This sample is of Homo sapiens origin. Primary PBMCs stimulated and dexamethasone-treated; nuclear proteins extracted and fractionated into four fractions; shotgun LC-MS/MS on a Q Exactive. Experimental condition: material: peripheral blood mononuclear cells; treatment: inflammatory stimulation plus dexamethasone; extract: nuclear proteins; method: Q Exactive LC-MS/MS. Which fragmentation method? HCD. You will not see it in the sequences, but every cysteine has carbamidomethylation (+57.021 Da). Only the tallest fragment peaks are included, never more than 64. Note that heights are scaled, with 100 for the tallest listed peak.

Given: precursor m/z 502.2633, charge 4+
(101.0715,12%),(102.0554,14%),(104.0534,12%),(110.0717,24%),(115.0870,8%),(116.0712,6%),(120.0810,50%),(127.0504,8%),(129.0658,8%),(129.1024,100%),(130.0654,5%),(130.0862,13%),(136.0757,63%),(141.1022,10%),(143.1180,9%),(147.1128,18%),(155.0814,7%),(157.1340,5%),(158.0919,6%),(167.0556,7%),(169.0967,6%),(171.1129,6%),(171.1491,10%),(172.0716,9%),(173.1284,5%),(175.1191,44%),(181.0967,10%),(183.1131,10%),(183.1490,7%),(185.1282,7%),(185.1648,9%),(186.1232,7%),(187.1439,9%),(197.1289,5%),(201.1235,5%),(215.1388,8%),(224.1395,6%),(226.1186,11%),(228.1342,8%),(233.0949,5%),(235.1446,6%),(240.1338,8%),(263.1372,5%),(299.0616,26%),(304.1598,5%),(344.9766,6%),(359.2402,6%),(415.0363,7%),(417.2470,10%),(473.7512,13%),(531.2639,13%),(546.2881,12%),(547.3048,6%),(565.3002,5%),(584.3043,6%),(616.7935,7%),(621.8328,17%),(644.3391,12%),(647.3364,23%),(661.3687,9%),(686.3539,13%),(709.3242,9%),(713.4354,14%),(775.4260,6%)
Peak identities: 175.1191 y1, 304.1598 y2, 417.2470 y3, 546.2881 y4, 647.3364 y5, 775.4260 y6, 473.7512 y8²⁺, 531.2639 y9²⁺, 616.7935 y11²⁺, 661.3687 b6, 158.0919 y1-NH3, 644.3391 b6-NH3, 102.0554 imm. E, 136.0757 imm. Y
Candidate: KVYVGNLGNN(+0.98)GNKTELER
Confidence in the match: 98%
Modifications: deamidation on N10
Molecular formula: C85H140N26O30
Error: +0.6 ppm
Matched intensity: 29%
Protein match: Serine/arginine-rich splicing factor 3 (SRSF3, P84103)
Organism: Homo sapiens
Precursor neutral mass: 2005.024 Da
Order taken from the database: K1-N6, G8-N9, G11-N12